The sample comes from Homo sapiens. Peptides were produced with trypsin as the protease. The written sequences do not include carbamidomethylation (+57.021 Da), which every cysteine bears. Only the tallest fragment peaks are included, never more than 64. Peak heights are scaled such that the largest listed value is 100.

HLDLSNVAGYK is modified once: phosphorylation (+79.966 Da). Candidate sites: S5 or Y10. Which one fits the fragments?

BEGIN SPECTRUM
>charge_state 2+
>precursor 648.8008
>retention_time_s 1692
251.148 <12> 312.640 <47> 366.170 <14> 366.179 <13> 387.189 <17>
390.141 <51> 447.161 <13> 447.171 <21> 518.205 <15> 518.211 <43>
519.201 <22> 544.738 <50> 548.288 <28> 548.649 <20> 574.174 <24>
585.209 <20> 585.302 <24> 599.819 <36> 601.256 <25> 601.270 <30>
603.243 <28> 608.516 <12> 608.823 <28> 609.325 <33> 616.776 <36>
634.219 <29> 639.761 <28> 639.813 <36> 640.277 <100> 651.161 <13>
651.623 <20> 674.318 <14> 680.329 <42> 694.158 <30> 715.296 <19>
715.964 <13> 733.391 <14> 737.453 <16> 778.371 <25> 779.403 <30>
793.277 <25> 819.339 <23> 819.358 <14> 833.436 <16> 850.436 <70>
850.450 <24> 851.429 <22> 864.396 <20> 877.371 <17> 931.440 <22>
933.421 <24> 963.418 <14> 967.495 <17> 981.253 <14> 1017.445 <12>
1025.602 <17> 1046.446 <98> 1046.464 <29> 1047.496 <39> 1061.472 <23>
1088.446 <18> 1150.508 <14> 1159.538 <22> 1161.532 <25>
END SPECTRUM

HLDLSNVAGY(+79.97)K, with Y10 as the site. Fits Y10, not S5: y2 at 390.141, b6 at 680.329 and b8 at 850.436.

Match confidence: very strong
What each peak is: y2 390.141 | y3 447.161 | y4 518.205 | y8 931.440 | y9 1046.464 | y10 1159.538 | b2 251.148 | b3 366.179 | b6 680.329 | b7 779.403 | b8 850.436 | b10 1150.508 | b5-18 548.288 | p-98^2 599.819